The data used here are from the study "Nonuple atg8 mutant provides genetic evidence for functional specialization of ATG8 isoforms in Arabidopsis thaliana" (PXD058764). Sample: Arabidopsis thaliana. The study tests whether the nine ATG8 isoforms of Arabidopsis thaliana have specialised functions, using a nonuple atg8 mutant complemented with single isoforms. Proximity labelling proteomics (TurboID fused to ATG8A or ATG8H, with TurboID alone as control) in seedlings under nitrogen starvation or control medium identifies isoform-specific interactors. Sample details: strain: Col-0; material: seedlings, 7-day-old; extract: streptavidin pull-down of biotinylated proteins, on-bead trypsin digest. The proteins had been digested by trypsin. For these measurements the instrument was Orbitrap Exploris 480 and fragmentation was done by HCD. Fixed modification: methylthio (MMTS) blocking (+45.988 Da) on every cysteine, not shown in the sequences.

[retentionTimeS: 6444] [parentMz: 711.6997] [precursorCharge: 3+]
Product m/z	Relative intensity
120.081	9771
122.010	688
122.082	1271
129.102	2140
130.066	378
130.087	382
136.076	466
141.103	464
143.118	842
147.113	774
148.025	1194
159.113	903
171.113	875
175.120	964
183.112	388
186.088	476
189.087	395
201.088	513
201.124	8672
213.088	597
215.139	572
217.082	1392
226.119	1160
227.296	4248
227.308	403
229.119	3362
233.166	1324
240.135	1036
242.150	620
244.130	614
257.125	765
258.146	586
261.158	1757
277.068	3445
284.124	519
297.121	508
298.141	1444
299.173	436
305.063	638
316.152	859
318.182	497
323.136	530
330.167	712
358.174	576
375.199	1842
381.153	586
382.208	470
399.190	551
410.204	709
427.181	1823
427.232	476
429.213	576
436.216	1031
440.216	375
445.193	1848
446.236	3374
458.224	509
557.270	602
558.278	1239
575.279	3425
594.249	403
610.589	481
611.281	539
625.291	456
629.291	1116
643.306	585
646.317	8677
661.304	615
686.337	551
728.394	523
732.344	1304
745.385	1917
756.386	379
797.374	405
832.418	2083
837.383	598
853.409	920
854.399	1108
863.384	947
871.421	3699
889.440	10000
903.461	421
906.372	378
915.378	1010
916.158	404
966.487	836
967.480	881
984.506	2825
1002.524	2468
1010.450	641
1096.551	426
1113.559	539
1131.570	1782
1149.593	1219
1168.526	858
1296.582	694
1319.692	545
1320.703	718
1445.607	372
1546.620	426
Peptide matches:
1) DLSEIQQGLFIGSVAEANNK: confident
Precursor mass error: +1.1 ppm; Intensity explained: 73%; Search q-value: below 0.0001; Neutral mass: 2132.077 Da; Order not shown by the fragments: D1-L2
Peak annotations:
120.08: F immonium
129.10: y(1)-H2O
130.09: y(1)-NH3
143.12: internal GL-CO
147.11: y(1)
171.11: internal GL
186.09: internal QG
189.09: internal SE-CO
201.09: internal AE
201.12: a(2)
217.08: internal SE
229.12: b(2)
240.14: internal IGS-H2O
242.15: internal IQ
244.13: y(2)-NH3
257.13: internal QQ
258.15: internal IGS
261.16: y(2)
298.14: b(3)-H2O
299.17: internal QGL
316.15: b(3)
318.18: internal GLF
330.17: internal LSE
358.17: y(3)-NH3
375.20: y(3)
427.18: b(4)-H2O
427.23: internal IQQG
429.21: y(4)-NH3
436.22: y(9)-H2O(2+)
445.19: b(4)
446.24: y(4)
458.22: internal SEIQ
557.27: y(5)-H2O
558.28: b(5)
575.28: y(5)
629.29: y(6)-NH3
646.32: y(6)
686.34: b(6)
745.39: y(7)
797.37: b(7)-NH3
832.42: y(8)
853.41: b(8)-H2O
871.42: b(8)
889.44: y(9)
966.49: b(9)-H2O
967.48: b(9)-NH3
984.51: b(9)
1002.52: y(10)
1113.56: b(10)-H2O
1131.57: b(10)
1149.59: y(11)
1319.69: y(13)
1320.70: y(13)+i